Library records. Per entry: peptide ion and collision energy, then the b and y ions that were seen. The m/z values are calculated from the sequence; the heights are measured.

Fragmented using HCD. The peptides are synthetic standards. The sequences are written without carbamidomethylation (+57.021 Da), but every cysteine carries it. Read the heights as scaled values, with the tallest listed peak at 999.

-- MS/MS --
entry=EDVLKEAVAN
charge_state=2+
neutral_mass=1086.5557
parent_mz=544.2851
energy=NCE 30
m/z	I(rel)	assignment
133.061	999	y1
204.098	529	y2
245.077	280	b2
303.166	30	y3
344.145	170	b3
457.229	70	b4
631.341	190	y6
714.367	50	b6
744.425	210	y7
785.404	180	b7
843.493	80	y8
884.472	160	b8
955.509	90	b9

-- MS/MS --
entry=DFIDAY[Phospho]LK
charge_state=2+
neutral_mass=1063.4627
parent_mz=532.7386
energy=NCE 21
m/z	I(rel)	assignment
147.113	10	y1
260.197	30	y2
263.103	709	b2
376.187	160	b3
401.691	210	y6 2+
475.225	40	y7 2+
491.214	40	b4
503.227	70	y3
562.251	20	b5
574.264	170	y4
689.291	999	y5
802.375	799	y6
805.280	10	b6

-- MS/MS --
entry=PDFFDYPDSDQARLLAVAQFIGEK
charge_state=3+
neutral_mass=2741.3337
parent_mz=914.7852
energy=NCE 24
m/z	I(rel)	assignment
147.113	30	y1
213.087	380	b2
276.155	10	y2
333.177	100	y3
360.155	330	b3
446.261	40	y4
507.224	130	b4
593.329	30	y5
622.251	360	b5
721.388	20	y6
772.451	90	y14 2+
785.314	200	b6
792.425	80	y7
829.965	10	y15 2+
834.370	10	b14 2+
873.481	150	y16 2+
890.912	30	b15 2+
926.431	30	b16 2+
930.994	40	y17 2+
962.531	50	y9
975.965	20	b17 2+
979.521	999	y18 2+
997.394	20	b8
1011.484	10	b18 2+
1061.052	509	y19 2+
1118.566	390	y20 2+
1149.047	10	b20 2+
1192.100	230	y21 2+
1265.634	170	y22 2+
1323.148	90	y23 2+

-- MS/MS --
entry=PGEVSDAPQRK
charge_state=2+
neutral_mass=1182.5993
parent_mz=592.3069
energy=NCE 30
m/z	I(rel)	assignment
155.081	260	b2
284.124	789	b3
383.193	440	b4
450.749	30	y8 2+
470.225	50	b5
515.270	150	y9 2+
519.254	90	b10 2+
528.325	340	y4
543.781	350	y10 2+
585.251	360	b6
599.362	749	y5
656.289	50	b7
714.389	250	y6
801.421	999	y7
900.490	430	y8
1029.532	150	y9
1086.554	270	y10

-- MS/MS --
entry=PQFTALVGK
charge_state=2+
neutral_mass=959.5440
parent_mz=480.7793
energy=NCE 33
m/z	I(rel)	assignment
147.113	360	y1
204.134	899	y2
226.119	999	b2
244.166	20	y5 2+
303.203	509	y3
373.187	220	b3
416.287	200	y4
432.253	10	y8 2+
474.235	80	b4
487.324	190	y5
545.272	260	b5
588.372	340	y6
658.356	250	b6
735.440	939	y7
757.424	20	b7
863.499	320	y8

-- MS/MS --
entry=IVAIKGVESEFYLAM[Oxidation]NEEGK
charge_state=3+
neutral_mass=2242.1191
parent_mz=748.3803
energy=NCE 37
m/z	I(rel)	assignment
147.113	180	y1
204.134	450	y2
213.160	679	b2
284.197	689	b3
333.177	290	y3
397.281	160	b4
397.671	50	y7 2+
462.219	200	y4
525.376	60	b5
576.262	410	y5
582.397	70	b6
681.466	160	b7
723.298	400	y6
725.403	40	b13 2+
794.335	999	y7
810.508	100	b8
891.461	70	b16 2+
897.540	60	b9
907.419	500	y8
1026.583	420	b10
1070.482	170	y9
1173.651	270	b11
1217.551	60	y10
1336.715	80	b12